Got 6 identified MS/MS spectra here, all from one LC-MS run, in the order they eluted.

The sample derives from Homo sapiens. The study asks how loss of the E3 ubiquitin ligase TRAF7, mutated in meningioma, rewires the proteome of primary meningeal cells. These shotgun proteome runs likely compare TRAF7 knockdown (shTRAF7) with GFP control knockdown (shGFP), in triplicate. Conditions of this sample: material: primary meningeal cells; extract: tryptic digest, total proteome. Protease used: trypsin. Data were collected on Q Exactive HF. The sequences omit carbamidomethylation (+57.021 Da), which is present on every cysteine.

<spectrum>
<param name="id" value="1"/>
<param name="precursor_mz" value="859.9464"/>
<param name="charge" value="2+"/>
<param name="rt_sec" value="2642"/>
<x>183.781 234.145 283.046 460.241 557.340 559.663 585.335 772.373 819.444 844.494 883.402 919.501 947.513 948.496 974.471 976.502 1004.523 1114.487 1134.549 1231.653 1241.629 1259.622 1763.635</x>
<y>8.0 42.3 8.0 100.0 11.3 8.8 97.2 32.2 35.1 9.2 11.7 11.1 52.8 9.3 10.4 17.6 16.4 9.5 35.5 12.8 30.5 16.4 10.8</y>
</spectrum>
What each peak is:
  460.241 y4
  585.335 b5
  947.513 b8
  234.145 y2
  1134.549 y11
  819.444 b7
  772.373 y8
  1241.629 b12-H2O
  1004.523 b9
  557.340 a5
Plausible peptides:
  RVSLEPHQGPGTPESK: probable, 90%

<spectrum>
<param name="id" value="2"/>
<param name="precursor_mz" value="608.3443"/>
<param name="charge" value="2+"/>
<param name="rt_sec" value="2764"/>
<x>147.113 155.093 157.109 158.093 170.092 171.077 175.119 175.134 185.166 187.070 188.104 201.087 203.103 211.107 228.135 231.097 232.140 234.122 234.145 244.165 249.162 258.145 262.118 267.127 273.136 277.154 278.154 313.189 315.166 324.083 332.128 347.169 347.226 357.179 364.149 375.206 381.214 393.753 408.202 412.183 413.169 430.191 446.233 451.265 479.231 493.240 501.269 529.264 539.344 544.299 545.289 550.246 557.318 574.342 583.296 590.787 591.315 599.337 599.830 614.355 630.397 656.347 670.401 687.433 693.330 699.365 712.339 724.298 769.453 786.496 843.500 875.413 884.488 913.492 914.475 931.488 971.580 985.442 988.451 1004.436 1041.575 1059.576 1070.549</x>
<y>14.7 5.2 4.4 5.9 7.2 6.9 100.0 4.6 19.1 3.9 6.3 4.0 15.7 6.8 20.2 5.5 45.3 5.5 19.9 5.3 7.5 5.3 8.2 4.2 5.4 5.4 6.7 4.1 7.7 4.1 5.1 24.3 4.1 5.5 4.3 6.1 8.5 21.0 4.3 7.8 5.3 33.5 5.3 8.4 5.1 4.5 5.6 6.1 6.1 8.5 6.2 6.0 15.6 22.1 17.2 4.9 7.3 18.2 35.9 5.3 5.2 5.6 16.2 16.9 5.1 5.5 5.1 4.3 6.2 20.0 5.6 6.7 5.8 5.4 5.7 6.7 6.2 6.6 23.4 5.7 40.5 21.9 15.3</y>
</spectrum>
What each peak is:
  175.119 y1
  1041.575 b10
  599.830 prec-NH3++
  430.191 b4
  574.342 y5
  393.753 y7++
  786.496 y7
  599.337 prec-H2O++
  687.433 y6
  670.401 y6-NH3
  557.318 y5-NH3
  1070.549 y10-NH3
  544.299 y10++
  451.265 y8++
  412.183 b4-H2O
  315.166 b3
  529.264 b5
  158.093 y1-NH3
  884.488 y8-NH3
  501.269 a5
  699.365 b7
  258.145 int(LGS)
  413.169 b4-NH3
  157.109 y1-H2O
  187.070 int(GE)
Plausible peptides:
  KGEDVLGSVRR: confident, 99%

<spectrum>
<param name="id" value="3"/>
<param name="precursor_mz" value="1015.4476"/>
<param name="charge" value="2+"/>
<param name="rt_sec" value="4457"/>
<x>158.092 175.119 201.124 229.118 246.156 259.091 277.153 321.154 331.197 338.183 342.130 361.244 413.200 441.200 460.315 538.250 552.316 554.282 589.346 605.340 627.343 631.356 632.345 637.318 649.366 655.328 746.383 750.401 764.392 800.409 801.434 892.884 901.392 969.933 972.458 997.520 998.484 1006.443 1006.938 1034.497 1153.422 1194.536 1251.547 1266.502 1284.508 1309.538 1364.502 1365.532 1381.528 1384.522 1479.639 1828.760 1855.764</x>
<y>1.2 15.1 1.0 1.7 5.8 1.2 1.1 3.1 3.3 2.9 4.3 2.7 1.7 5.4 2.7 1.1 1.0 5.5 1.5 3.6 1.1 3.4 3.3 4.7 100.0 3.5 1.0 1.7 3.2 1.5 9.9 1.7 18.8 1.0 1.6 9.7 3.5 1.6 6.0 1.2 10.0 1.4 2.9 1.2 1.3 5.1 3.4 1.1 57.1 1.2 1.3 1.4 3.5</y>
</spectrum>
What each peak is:
  649.366 y5
  1381.528 b12
  901.392 y15++
  175.119 y1
  1006.938 prec-NH3++
  1855.764 b16
  631.356 y5-H2O
  1364.502 b12-NH3
  632.345 y5-NH3
  764.392 y6
  321.154 y2-NH3
  338.183 y2
  229.118 b2
  892.884 y15-NH3++
  1006.443 prec-H2O++
  1194.536 y9-NH3
  1479.639 y12-NH3
  1266.502 b11
  158.092 y1-NH3
  277.153 int(LY)
  746.383 y6-H2O
  201.124 a2
  552.316 y4
Plausible peptides:
  IDMSSNNGCMRDPTLYR: probable, 90%

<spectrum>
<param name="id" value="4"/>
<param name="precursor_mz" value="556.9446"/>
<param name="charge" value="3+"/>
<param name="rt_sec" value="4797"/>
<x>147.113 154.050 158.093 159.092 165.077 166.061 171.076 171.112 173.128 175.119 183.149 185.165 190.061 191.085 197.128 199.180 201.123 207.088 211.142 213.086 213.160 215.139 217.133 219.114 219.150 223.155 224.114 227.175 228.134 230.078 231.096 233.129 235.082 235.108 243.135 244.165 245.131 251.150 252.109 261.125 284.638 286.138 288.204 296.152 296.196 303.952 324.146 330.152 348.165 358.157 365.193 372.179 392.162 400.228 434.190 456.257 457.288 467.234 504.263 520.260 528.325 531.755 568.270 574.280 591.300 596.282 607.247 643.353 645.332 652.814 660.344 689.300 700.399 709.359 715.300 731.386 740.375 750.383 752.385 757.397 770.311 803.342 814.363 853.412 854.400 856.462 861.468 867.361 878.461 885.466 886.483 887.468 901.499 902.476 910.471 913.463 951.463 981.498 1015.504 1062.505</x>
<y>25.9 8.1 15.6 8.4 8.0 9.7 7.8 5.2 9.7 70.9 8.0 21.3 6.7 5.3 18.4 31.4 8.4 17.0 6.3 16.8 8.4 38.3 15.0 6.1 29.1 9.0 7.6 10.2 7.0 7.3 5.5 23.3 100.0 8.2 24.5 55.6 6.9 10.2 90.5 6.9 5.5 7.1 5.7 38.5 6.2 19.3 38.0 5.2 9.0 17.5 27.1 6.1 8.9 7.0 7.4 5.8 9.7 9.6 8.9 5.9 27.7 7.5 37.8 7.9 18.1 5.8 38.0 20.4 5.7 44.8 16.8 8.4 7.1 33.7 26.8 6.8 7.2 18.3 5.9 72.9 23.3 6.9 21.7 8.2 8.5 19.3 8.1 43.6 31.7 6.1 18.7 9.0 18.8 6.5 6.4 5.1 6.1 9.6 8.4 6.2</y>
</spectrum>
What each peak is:
  235.082 b2-NH3
  252.109 b2
  175.119 y1
  652.814 y10++
  296.152 y4++
  709.359 y11++
  365.193 b3
  591.300 y4
  158.093 y1-NH3
  467.234 y7++
  348.165 b3-NH3
  689.300 y5-NH3
  574.280 y4-NH3
  224.114 a2
  531.755 y8++
  803.342 y6-NH3
  1062.505 y8
  372.179 int(IEE)
  596.282 y9++
Plausible peptides:
  NHLIEEINDEMRR: confident, 99%

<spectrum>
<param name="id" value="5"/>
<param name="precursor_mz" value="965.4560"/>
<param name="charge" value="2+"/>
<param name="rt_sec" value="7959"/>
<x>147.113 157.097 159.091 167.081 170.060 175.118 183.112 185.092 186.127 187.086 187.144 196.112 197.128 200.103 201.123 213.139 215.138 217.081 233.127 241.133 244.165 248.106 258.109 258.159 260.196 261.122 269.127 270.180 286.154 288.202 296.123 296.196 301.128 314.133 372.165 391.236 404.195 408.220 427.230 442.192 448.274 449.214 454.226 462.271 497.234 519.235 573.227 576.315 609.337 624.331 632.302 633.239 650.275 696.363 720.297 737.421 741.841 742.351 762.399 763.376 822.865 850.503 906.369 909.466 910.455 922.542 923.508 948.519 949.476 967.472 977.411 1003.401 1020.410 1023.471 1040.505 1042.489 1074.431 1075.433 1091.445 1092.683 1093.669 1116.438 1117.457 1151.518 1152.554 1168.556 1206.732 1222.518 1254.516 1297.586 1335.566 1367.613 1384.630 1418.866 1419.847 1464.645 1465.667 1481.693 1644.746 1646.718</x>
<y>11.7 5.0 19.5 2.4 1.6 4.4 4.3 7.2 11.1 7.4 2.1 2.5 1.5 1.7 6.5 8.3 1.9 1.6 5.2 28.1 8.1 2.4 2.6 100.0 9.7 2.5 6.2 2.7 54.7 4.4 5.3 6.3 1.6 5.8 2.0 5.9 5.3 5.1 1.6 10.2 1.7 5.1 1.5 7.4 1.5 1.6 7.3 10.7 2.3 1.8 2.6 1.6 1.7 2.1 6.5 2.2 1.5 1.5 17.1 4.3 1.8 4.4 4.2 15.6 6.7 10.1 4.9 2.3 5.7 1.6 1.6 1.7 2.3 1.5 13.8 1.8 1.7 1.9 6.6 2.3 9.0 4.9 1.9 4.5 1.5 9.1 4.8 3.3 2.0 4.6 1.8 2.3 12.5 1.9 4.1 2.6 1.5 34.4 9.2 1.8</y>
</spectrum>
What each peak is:
  258.159 a2
  286.154 b2
  1481.693 y12
  159.091 imm W
  762.399 y6
  909.466 y7
  1040.505 y8
  1384.630 y11
  147.113 y1
  576.315 y5
  442.192 int(PSEQ)
  260.196 y2
  1644.746 y13
  1168.556 y9
  462.271 y4
  573.227 int(PSEQM)
  185.092 int(PS)
  720.297 int(PSEQMF)
  391.236 y3
  314.133 int(PSE)
  296.123 int(PSE-H2O)
  233.127 int(YP-CO)
  449.214 b3
  157.097 int(PS-CO)
  1297.586 y10
  1151.518 y9-NH3
  258.109 int(EQ)
  1464.645 y12-NH3
  261.122 int(YP)
  167.081 int(PS-H2O)
  1367.613 y11-NH3
  372.165 int(WNA)
  822.865 y13++
  519.235 int(FWNA)
  217.081 int(SE)
  301.128 int(WN)
  1023.471 y8-NH3
Plausible peptides:
  WVYPSEQMFWNAMLK: confident, 99%

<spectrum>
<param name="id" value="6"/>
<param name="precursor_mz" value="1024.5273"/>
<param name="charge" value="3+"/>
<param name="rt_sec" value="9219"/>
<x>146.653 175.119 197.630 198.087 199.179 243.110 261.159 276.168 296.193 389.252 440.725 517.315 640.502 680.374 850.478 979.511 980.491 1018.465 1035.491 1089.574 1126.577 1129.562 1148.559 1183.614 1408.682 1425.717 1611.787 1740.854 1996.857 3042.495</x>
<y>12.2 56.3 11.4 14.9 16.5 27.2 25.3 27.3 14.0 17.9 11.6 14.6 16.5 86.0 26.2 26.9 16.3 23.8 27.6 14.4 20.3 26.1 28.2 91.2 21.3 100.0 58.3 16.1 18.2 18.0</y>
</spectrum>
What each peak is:
  1425.717 y12
  1183.614 y10
  680.374 y5
  1611.787 y14
  175.119 y1
  1148.559 b10
  1035.491 b9
  276.168 y2
  243.110 int(NQ)
  979.511 y8
  850.478 y7
  261.159 b2
  1018.465 b9-NH3
  1408.682 y12-NH3
  1126.577 y9
  389.252 y3
  517.315 y4
Plausible peptides:
  IFNNQEFAALLAQSVNQGFEAVYQLTR: confident, 99%